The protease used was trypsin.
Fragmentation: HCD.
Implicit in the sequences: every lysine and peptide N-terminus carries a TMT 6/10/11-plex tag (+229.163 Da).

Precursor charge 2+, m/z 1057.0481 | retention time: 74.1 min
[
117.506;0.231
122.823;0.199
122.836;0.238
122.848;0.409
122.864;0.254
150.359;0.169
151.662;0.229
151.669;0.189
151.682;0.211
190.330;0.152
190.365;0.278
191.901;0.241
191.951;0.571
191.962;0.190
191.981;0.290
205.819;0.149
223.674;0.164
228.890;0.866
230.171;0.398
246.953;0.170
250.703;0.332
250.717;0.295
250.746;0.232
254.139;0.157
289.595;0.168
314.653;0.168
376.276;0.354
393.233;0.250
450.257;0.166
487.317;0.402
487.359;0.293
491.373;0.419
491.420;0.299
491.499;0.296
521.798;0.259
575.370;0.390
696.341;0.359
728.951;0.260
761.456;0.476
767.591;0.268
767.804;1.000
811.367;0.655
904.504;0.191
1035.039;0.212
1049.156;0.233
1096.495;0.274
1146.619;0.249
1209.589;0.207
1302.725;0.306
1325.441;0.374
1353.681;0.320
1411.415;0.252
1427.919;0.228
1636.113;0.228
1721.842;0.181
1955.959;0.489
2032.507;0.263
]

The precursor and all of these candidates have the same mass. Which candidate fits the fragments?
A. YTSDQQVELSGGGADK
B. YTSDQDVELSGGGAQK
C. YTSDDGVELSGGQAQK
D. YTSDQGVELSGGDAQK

(C)
Matched b and y ions stand at 3 for A, 4 for B, 10 for C and 4 for D.

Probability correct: 0.99
Peak annotations: 230.171 = cleaved tag, 376.276 = y1, 393.233 = b1, 575.370 = y3, 696.341 = b4, 811.367 = b5, 904.504 = y7, 1096.495 = b8, 1146.619 = y9, 1209.589 = b9, 1302.725 = y11